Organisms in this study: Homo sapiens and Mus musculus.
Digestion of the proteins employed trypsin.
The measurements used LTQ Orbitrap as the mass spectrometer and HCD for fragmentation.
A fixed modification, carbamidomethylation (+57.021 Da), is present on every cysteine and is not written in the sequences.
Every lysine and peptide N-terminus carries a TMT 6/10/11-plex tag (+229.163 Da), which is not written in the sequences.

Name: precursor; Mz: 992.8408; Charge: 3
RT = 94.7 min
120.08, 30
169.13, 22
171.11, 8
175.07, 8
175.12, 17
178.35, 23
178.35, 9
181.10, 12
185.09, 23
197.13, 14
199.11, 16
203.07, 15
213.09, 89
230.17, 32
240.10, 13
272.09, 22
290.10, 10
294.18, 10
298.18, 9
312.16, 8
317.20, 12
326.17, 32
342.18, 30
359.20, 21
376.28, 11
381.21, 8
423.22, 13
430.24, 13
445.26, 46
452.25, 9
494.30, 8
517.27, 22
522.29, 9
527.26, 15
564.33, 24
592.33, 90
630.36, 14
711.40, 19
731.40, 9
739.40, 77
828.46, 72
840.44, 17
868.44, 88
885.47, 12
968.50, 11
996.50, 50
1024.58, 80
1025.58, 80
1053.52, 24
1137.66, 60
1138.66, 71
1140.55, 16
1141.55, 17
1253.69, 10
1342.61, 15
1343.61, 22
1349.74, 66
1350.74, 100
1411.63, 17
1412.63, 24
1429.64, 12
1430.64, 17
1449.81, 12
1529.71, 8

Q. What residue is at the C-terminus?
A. Arginine (R)

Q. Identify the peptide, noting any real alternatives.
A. SQFFEQGSSDSVVPDLPVPTISAPSR [99%]

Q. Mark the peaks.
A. 175.12 -> y1+ +R | 359.20 -> y3+ +PS | 430.24 -> y4+ +A | 517.27 -> y5+ +S | 630.36 -> y6+ +I | 731.40 -> y7+ +T | 828.46 -> y8+ +P | 1024.58 -> y10+ +PV | 1137.66 -> y11+ +L | 1349.74 -> y13+ +PD | 317.20 -> b1+ +S | 445.26 -> b2+ +Q | 592.33 -> b3+ +F | 739.40 -> b4+ +F | 868.44 -> b5+ +E | 996.50 -> b6+ +Q | 1053.52 -> b7+ +G | 1140.55 -> b8+ +S | 1342.61 -> b10+ +SD | 1429.64 -> b11+ +S | 342.18 -> y3-NH3+ | 1411.63 -> b11-H2O+ | 564.33 -> a3+ | 711.40 -> a4+ | 840.44 -> a5+ | 968.50 -> a6+ | 169.13 -> internal-VP-CO | 171.11 -> internal-PT-CO | 175.07 -> internal-SS | 181.10 -> internal-PT-H2O | 185.09 -> internal-PS | 197.13 -> internal-VP | 199.11 -> internal-PT | 203.07 -> internal-SD | 213.09 -> internal-PD | 272.09 -> internal-SSD-H2O | 290.10 -> internal-SSD | 294.18 -> internal-PVP | 298.18 -> internal-VPT | 312.16 -> internal-VPD | 326.17 -> internal-PDL | 423.22 -> internal-PDLP | 522.29 -> internal-PDLPV | 120.08 -> F immonium | 230.17 -> whole tag | 1025.58 -> y10+ M+1 | 1138.66 -> y11+ M+1 | 1141.55 -> b8+ M+1 | 1343.61 -> b10+ M+1 | 1350.74 -> y13+ M+1 | 1412.63 -> b11-H2O+ M+1 | 1430.64 -> b11+ M+1

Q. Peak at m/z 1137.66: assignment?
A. m/z 1137.66 = y11+; the last 11 residues (LPVPTISAPSR), charge 1+.

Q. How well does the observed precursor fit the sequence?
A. Using the theoretical m/z of 992.8433, one obtains an error of -2.5 ppm.